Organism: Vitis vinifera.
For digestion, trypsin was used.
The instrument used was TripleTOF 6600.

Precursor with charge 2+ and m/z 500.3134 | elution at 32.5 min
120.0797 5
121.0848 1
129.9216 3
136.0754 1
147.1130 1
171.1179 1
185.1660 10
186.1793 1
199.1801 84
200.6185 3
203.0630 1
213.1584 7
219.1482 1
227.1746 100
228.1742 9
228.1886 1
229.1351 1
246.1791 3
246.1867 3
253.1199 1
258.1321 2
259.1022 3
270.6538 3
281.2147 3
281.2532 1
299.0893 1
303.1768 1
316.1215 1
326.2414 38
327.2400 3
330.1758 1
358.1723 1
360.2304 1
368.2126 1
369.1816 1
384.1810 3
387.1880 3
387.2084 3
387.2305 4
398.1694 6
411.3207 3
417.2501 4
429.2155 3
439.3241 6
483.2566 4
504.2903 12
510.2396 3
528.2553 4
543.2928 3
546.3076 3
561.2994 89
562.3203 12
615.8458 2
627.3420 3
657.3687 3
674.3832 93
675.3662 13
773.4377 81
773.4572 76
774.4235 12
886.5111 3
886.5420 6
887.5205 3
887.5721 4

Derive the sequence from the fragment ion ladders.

Precursor record: m/z 500.3134 | charge 2+ | neutral mass 998.612 Da.

Reading the y ions from the C-terminus, with water plus a proton (19.018) as the start:
y1 147.1130: +128.0952 = K
y2 246.1791: +99.0661 = V
y3 360.2304: +114.0513 = N
y4 417.2501: +57.0197 = G
y5 504.2903: +87.0402 = S
y6 561.2994: +57.0091 = G
y7 674.3832: +113.0838 = L/I
y8 773.4572: +99.0740 = V
y9 886.5420: +113.0848 = L/I
Mass difference, last y ion to MH+: 113.08 = L/I

Beginning at a proton (1.007), read the b ions from the N-terminus:
b2 227.1746: +226.1673 = tentatively L/I + L/I
b3 326.2414: +99.0668 = V
b4 439.3241: +113.0827 = L/I

Assigned peptide LLVLGSGNVK, theoretical mass 998.612 Da. These steps cannot tell L from I.

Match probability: 99%
Assigned peaks: y1 at 147.1130, int LV-CO at 185.1660, a2 at 199.1801, int LV at 213.1584, b2 at 227.1746, y2-H2O at 228.1742, y2 at 246.1791, int SGN at 259.1022, int GSGN at 316.1215, b3 at 326.2414, b3 isotope at 327.2400, int SGNV at 358.1723, y3 at 360.2304, y8++ at 387.2305, y4 at 417.2501, b4 at 439.3241, y5 at 504.2903, y6-H2O at 543.2928, y6 at 561.2994, y7-NH3 at 657.3687, y7 at 674.3832, y8 at 773.4572, y9 at 886.5420